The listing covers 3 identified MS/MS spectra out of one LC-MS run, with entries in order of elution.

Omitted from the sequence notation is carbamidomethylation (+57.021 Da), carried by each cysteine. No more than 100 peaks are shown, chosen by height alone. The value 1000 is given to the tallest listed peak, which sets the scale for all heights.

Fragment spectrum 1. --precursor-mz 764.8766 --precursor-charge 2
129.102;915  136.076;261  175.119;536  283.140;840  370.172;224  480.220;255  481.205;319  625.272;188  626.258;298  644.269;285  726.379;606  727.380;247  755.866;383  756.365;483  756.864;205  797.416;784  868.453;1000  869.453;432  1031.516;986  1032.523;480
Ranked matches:
- [Gln->pyro-Glu]-QSNGKYAASSYLTR, 90%
Formula: C66H101N19O23; Error: +4.5 ppm; Share of listed intensity explained: 75%; Order taken from the database: Q1-K5, S9-T13
Fragment ions: y8+ 868.453 | y9+ 1031.516 | y7+ 797.416 | y6+ 726.379 | y1+ 175.119 | prec-NH3++ 756.365 | y9+ isotope 1032.523 | y8+ isotope 869.453 | prec-H2O++ 755.866 | b5-NH3+ 481.205 | b6-NH3+ 644.269 | imm. Y 136.076 | b5-H2O+ 480.220 | y6+ isotope 727.380 | prec-NH3++ isotope 756.864

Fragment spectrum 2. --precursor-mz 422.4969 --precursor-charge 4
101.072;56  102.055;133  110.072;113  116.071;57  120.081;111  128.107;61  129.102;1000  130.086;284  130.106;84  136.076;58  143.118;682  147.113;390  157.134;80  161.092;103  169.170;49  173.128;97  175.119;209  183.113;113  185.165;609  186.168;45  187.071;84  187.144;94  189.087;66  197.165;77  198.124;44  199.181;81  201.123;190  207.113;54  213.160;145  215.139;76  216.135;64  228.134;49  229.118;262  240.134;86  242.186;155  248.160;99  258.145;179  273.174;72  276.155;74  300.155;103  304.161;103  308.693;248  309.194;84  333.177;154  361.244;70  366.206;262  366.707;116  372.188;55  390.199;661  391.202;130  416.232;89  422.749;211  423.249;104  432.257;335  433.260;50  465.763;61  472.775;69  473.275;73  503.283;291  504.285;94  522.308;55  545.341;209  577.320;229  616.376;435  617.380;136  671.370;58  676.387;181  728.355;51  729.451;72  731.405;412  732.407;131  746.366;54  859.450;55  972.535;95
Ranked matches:
- LVTSKGDKELLIGGEK, 99%
Formula: C74H131N19O25; Error: +1.3 ppm; Share of listed intensity explained: 38%; Order taken from the database: L1-V2, T3-E9
Fragment ions: y1-H2O+ 129.102 | y4+ 390.199 | a2+ 185.165 | y1+ 147.113 | y5+ 503.283 | y1-NH3+ 130.086 | y2-H2O+ 258.145 | y3+ 333.177 | b2+ 213.160 | imm. E 102.055 | y4+ isotope 391.202 | y5+ isotope 504.285 | y1-H2O+ isotope 130.106 | y2+ 276.155 | y7+ 729.451 | y4-H2O+ 372.188 | int. IGG 228.134 | a2+ isotope 186.168

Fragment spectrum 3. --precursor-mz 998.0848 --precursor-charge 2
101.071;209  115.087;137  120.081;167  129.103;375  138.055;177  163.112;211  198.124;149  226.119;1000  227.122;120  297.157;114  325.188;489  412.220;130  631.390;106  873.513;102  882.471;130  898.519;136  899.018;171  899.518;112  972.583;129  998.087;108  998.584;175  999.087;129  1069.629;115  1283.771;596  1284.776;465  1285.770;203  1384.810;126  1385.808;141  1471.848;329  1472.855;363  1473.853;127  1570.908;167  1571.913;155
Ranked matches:
- KAPQVSTPTLVEIGRTLGK, 90%
Formula: C88H155N25O27; Error: +1.3 ppm; Share of listed intensity explained: 70%; Order taken from the database: K1-A2, P3-Q4, P8-L10, E12-I13, G14-K19
Fragment ions: y12+ 1283.771 | int. PQV 325.188 | y12+ isotope 1284.776 | y1-H2O+ 129.103 | y14+ isotope 1472.855 | y14+ 1471.848 | imm. Q 101.071 | y12+ 2nd isotope 1285.770 | prec++ isotope 998.584 | y17++ isotope 899.018 | y15+ 1570.908 | y15+ isotope 1571.913 | y13+ isotope 1385.808 | y17++ 898.519 | int. PQVS 412.220 | prec++ 2nd isotope 999.087 | y9+ 972.583 | y14+ 2nd isotope 1473.853 | y13+ 1384.810 | int. APQ 297.157 | y17++ 2nd isotope 899.518 | prec++ 998.087 | y6+ 631.390 | y8+ 873.513

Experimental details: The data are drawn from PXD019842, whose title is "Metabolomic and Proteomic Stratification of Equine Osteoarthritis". This one is from Equus caballus. Experimental condition: material: synovial fluid; extract: native (no depletion). Cleaved with trypsin. The mass spectrometer used for acquisition was Q Exactive.